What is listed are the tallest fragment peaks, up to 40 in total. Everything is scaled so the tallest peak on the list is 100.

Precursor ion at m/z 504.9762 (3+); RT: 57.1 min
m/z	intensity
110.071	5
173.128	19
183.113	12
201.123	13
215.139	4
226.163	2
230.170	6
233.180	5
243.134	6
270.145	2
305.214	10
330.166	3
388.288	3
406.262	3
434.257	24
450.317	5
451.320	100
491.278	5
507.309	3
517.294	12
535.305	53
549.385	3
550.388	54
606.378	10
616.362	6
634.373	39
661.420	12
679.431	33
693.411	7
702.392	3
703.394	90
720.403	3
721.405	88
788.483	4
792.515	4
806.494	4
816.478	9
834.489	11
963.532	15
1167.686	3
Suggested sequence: (tmtpro)-ETVSIEVK(tmtpro)
Confidence in the match: firm, 99%
Modifications: a TMTpro tag on the N-terminus and a TMTpro tag on K8; Chemical formula: C55[13C]14H119N11[15N]4O21; Precursor error: +0.8 ppm; Matched intensity: 93%; Backbone bonds with an ion: 7 of 7; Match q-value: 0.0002; From protein: Methyl-CpG-binding protein 2 (Mecp2, Q00566); Protein positions: 310-317; Organism: Rattus norvegicus; Neutral mass: 1511.907 Da; Residues the ladder does not order: none
Peaks accounted for:
- TV-CO internal, 173.128
- TV-H2O internal, 183.113
- TV internal, 201.123
- IE-CO internal, 215.139
- y1++, 226.163
- IE internal, 243.134
- cleaved tag, 305.214
- SIE internal, 330.166
- a1, 406.262
- b1, 434.257
- y1, 451.320
- a2, 507.309
- b2-H2O, 517.294
- b2, 535.305
- y2, 550.388
- a3, 606.378
- b3-H2O, 616.362
- b3, 634.373
- y3-H2O, 661.420
- y3, 679.431
- a4, 693.411
- b4-H2O, 703.394
- b4, 721.405
- y4, 792.515
- a5, 806.494
- b5-H2O, 816.478
- b5, 834.489
- b6, 963.532

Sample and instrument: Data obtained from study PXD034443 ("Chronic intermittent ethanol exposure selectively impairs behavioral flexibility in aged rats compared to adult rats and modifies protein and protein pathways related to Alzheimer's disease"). The sample was obtained from Rattus norvegicus. The digest was prepared with trypsin. MS used: Q Exactive HF.